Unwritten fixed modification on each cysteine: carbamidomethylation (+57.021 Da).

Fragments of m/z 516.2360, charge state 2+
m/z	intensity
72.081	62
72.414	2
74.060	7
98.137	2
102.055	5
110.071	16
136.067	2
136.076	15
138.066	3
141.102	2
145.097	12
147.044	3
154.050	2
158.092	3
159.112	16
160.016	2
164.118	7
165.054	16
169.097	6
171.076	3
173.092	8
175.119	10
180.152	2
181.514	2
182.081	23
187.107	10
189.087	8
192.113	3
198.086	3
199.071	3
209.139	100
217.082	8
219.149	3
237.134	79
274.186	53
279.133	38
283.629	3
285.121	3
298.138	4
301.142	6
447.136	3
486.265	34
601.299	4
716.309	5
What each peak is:
mz,ion
175.119,y1+ +R
274.186,y2+ +V
486.265,y4+ +PD
601.299,y5+ +D
716.309,y6+ +D
187.107,b2+ +VS
158.092,y1-NH3+
169.097,b2-H2O+
298.138,b3-H2O+
159.112,a2+
447.136,int SEDD
72.081,immonium V
102.055,immonium E
Best candidate: VSEDDPDVR
Estimated probability: 99%
PTMs: none
Chemical formula: C41H66N12O19
Theoretical neutral mass: 1030.4567 Da
Share of listed intensity explained: 36%
Cleavages seen: 6 of 8
Protein: MAb 110 heavy chain (HC, A0A0F7QZE4)
Protein positions: 291-299
Observed mass: 1030.457 Da

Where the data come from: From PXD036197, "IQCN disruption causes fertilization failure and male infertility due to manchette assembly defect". The material is from Mus musculus. The sample: strain: C57BL/6J; material: testis; time: 8 weeks of age; extract: calmodulin immunoprecipitation eluate. The protease here was trypsin. Instrument = Q Exactive HF. Note that fragments of known charge are reported as if singly charged.